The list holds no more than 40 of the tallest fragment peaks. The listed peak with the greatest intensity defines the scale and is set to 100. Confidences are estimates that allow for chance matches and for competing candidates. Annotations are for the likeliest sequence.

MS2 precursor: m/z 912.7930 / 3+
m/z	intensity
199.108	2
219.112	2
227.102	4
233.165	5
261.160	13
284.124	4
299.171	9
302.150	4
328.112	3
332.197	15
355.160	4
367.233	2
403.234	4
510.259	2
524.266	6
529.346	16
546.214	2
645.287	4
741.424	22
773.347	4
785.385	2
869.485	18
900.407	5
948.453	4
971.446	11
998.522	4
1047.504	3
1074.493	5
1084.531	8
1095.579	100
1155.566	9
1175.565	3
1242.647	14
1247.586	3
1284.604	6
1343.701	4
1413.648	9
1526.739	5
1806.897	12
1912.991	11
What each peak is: 199.11 -> internal PE-28 | 219.11 -> internal FA | 227.10 -> internal PE | 233.17 -> a2 | 261.16 -> b2 | 284.12 -> internal APD | 299.17 -> internal AVQ | 328.11 -> internal PDD | 332.20 -> b3 | 355.16 -> internal AAPD | 403.23 -> b4 | 529.35 -> y5 | 645.29 -> internal PDDFAV | 741.42 -> y7 | 869.49 -> y9 | 948.45 -> b9 | 998.52 -> y10 | 1047.50 -> b10 | 1095.58 -> y11 | 1175.57 -> b11 | 1242.65 -> y12 | 1343.70 -> y13
First choice: IFAAPDDFAVQAFTFPEGAPDGILAR (confidence 99%)
PTMs: none
Error: -0.9 ppm
Share of listed intensity explained: 70%
Species: Nematostella vectensis
Observed mass: 2735.357 Da
Residues whose order the peaks leave open: I1-F2, P5-A9, A12-F13, G18-A19, P20-D21, G22-R26

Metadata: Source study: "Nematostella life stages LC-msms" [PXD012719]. The sample under study is from Nematostella vectensis. The protease here was trypsin. The experiment used Q Exactive as its mass spectrometer. Fragment peaks have been charge-reduced to 1+ wherever their charge could be determined.